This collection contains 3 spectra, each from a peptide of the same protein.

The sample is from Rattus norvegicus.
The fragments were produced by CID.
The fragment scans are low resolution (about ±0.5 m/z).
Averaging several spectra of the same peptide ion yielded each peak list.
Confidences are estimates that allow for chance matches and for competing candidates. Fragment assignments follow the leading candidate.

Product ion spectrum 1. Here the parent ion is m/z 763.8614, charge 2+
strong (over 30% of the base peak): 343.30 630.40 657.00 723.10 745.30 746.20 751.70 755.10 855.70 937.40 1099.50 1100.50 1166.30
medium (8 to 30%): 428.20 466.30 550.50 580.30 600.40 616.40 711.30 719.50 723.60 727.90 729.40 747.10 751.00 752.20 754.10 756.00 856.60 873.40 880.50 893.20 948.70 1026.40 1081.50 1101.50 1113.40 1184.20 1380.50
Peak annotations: 343.30 y3, 616.40 y6, 729.40 y7, 873.40 y9, 1099.50 y11, 550.50 y11(2+), 630.40 y12(2+), 428.20 b4, 711.30 b7, 1026.40 b10, 1113.40 b11, 1184.20 b12, 1380.50 b14, 1081.50 y11-H2O, 893.20 b9-H2O, 755.10 p-H2O(2+), 1100.50 y11 13C
Assignment: E[Glu->pyro-Glu]GVC[Carbamidomethyl]PEGSIDSAPVK
How sure: confident

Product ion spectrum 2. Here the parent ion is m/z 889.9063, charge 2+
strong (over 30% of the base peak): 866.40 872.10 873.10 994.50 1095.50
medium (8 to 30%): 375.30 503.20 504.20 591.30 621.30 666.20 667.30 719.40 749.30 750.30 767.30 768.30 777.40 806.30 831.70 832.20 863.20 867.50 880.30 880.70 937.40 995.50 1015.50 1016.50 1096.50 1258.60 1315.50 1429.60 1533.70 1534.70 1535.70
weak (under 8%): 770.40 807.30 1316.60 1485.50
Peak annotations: 375.30 y3, 591.30 y5, 719.40 y6, 866.40 y7, 937.40 y8, 994.50 y9, 1095.50 y10, 1258.60 y11, 1315.50 y12, 1429.60 y13, 503.20 b5-H2O, 666.20 b6-H2O, 767.30 b7-H2O, 1485.50 b14-H2O, 880.70 p-H2O(2+), 867.50 y7 13C, 995.50 y9 13C, 1096.50 y10 13C, 1316.60 y12 13C
Assignment: EGYNGYTGAFQCLVEK
How sure: confident

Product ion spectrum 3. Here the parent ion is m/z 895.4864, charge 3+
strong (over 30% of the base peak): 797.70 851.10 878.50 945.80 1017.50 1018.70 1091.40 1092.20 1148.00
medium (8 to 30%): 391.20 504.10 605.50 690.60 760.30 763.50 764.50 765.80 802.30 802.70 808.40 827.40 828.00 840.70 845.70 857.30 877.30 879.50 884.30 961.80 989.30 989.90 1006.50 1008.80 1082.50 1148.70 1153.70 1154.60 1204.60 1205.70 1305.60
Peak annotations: 605.50 y5, 763.50 y7, 878.50 y8, 1006.50 y9, 1153.70 y10, 690.60 y12(2+), 840.70 y15(2+), 945.80 y17(2+), 989.30 y18(2+), 1017.50 y19(2+), 1091.40 y20(2+), 1148.00 y21(2+), 765.80 y21(3+), 808.40 y22(3+), 857.30 y23(3+), 391.20 b3, 1305.60 b12, 961.80 b17(2+), 1008.80 y19-H2O(2+), 504.10 y9(2+) or b4, 764.50 y7 13C, 879.50 y8 13C, 1154.60 y10 13C
Assignment: DFQLFGSPLGKDLLFKDSAFGLLR
How sure: confident

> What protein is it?
Serotransferrin (Tf, P12346).

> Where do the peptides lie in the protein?
DFQLFGSPLGKDLLFKDSAFGLLR (300-323), EGVCPEGSIDSAPVK (347-361), EGYNGYTGAFQCLVEK (531-546).

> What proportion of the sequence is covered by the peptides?
Together they cover 55 out of 698 residues (8%).